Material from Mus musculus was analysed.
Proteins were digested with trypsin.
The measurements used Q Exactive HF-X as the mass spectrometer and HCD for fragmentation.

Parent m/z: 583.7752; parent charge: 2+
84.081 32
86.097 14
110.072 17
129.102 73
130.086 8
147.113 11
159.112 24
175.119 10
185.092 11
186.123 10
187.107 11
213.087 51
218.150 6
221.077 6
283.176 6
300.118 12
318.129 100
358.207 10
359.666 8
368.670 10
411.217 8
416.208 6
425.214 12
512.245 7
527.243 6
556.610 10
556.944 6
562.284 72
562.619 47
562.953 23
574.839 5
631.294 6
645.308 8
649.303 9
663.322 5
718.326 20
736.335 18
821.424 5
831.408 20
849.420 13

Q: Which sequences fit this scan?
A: SVTHSHSLPDS, probability 99%

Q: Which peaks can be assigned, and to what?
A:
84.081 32 n/a
86.097 14 immonium L/I
110.072 17 immonium H
129.102 73 n/a
130.086 8 n/a
147.113 11 n/a
159.112 24 a2
175.119 10 n/a
185.092 11 int(PD-CO)
186.123 10 n/a
187.107 11 b2
213.087 51 int(PD)
218.150 6 n/a
221.077 6 y2
283.176 6 n/a
300.118 12 y3-H2O
318.129 100 y3
358.207 10 n/a
359.666 8 b7-H2O²⁺
368.670 10 b7²⁺
411.217 8 n/a
416.208 6 b8-H2O²⁺
425.214 12 b4
512.245 7 b5
527.243 6 n/a
556.610 10 n/a
556.944 6 n/a
562.284 72 n/a
562.619 47 n/a
562.953 23 n/a
574.839 5 n/a
631.294 6 b6-H2O
645.308 8 n/a
649.303 9 b6
663.322 5 n/a
718.326 20 b7-H2O
736.335 18 b7
821.424 5 a8
831.408 20 b8-H2O
849.420 13 b8

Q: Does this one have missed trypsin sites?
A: No missed sites.

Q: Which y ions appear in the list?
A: y2 and y3.